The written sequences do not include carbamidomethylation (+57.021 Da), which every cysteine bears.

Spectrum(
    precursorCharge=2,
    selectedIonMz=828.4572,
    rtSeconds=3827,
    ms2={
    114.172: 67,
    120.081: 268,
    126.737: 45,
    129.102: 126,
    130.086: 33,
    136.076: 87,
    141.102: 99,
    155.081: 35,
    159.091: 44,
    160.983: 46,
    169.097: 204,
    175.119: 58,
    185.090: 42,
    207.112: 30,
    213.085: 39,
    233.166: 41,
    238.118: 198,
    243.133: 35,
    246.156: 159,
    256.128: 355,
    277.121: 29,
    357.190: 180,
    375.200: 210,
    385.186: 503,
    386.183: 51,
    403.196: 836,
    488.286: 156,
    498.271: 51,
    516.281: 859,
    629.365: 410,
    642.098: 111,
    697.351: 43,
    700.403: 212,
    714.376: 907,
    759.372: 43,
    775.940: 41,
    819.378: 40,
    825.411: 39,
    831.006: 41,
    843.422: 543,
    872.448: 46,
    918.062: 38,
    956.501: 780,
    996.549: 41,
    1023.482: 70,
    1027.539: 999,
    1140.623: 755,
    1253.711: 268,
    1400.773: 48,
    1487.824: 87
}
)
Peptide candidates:
1) (+26)-AASFLLALEPELEAR - 0.90
Theoretical neutral mass: 1654.8930 Da
Intensity explained: 88%
Bonds covered: 12 of 14
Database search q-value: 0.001
Measured neutral mass: 1654.900 Da
Order not shown by the fragments: A1-A2, P10-E11
What each peak is: 120.081: Imm-F, 141.102: a2, 169.097: b2, 175.119: y1, 238.118: b3-18, 243.133: int. LE, 246.156: y2, 256.128: b3, 357.190: y3-18, 375.200: y3, 385.186: b4-18, 403.196: b4, 488.286: y4, 498.271: b5-18, 516.281: b5, 629.365: b6, 697.351: y6-17, 700.403: b7, 714.376: y6, 825.411: y7-18, 843.422: y7, 956.501: y8, 1027.539: y9, 1140.623: y10, 1253.711: y11, 1400.773: y12

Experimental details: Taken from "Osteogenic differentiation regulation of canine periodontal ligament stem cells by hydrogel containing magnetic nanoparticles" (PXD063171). Taxon: Canis lupus lupus. Sample details: material: periodontal ligament stem cells. Cleaved with trypsin. Mass spectrometer used: Q Exactive.